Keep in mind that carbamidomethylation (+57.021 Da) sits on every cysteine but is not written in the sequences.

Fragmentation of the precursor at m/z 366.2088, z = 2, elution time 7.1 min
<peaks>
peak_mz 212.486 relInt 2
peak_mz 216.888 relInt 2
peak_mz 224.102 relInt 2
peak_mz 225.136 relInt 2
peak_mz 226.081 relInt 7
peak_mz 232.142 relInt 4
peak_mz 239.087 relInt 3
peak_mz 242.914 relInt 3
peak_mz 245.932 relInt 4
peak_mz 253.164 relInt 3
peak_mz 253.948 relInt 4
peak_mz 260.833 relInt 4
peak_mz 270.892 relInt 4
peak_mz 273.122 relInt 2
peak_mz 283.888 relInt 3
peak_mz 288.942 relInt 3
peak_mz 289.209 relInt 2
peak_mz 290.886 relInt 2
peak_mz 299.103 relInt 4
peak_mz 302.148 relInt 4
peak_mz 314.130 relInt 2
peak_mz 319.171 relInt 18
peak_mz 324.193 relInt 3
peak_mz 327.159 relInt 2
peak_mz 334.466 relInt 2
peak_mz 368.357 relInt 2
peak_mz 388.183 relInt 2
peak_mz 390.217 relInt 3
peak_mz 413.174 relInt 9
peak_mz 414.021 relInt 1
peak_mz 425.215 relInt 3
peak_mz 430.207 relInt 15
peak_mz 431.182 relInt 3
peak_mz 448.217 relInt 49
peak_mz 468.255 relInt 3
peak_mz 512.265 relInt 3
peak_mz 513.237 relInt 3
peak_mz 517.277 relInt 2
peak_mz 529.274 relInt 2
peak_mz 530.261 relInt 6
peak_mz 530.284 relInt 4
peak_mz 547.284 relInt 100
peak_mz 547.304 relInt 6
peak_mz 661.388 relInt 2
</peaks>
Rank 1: AIVESGR
Estimated probability: 0.98
Modified residues: none
Molecular formula: C30H54N10O11
Calculated monoisotopic mass: 730.3974 Da
Intensity explained: 65%
Backbone bonds with an ion: 4 of 6
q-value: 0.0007
Protein match: Glyceraldehyde-3-phosphate dehydrogenase (gap, Q57BF2)
Residues the ladder does not order: A1-I2, G6-R7
Fragment annotation: 232.142: y2; 302.148: y3-NH3; 319.171: y3; 430.207: y4-H2O; 431.182: y4-NH3; 448.217: y4; 529.274: y5-H2O; 530.261: y5-NH3; 547.284: y5

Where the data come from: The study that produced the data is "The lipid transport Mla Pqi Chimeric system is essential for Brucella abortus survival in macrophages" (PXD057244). The analysed material came from Brucella abortus. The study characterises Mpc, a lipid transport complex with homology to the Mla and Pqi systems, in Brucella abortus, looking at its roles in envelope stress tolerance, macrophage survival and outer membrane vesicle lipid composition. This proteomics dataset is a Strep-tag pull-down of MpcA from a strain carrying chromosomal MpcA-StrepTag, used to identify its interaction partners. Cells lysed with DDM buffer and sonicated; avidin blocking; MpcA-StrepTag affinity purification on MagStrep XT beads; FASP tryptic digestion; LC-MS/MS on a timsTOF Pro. Proteins were subjected to digestion with trypsin. These spectra were measured on timsTOF Pro.